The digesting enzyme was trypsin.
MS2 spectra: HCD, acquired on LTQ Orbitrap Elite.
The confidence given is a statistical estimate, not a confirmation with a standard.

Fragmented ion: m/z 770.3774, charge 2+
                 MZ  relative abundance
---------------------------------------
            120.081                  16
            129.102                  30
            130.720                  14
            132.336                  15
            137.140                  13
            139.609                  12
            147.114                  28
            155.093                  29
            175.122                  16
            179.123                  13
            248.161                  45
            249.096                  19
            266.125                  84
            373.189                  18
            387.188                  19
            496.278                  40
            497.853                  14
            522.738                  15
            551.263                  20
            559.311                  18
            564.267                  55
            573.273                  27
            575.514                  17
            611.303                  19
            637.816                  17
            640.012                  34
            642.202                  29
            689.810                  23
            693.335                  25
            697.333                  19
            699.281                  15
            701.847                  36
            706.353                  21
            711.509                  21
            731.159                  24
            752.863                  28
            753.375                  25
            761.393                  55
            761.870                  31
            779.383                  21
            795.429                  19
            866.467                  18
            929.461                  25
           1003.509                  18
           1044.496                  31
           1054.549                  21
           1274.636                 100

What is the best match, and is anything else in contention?
HQAEAHAAIDTFTK
Est. probability: 0.99

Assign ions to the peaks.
[(120.081, "imm. F"), (129.102, "y1-H2O"), (147.114, "y1"), (248.161, "y2"), (249.096, "b2-NH3"), (266.125, "b2"), (496.278, "y4"), (522.738, "b10^2"), (564.267, "b11-H2O^2"), (573.273, "b11^2"), (611.303, "y5"), (637.816, "y12^2"), (693.335, "y13-NH3^2"), (697.333, "b13^2"), (701.847, "y13^2"), (761.870, "prec-NH3^2"), (795.429, "y7"), (866.467, "y8"), (929.461, "b9"), (1003.509, "y9"), (1044.496, "b10"), (1274.636, "y12")]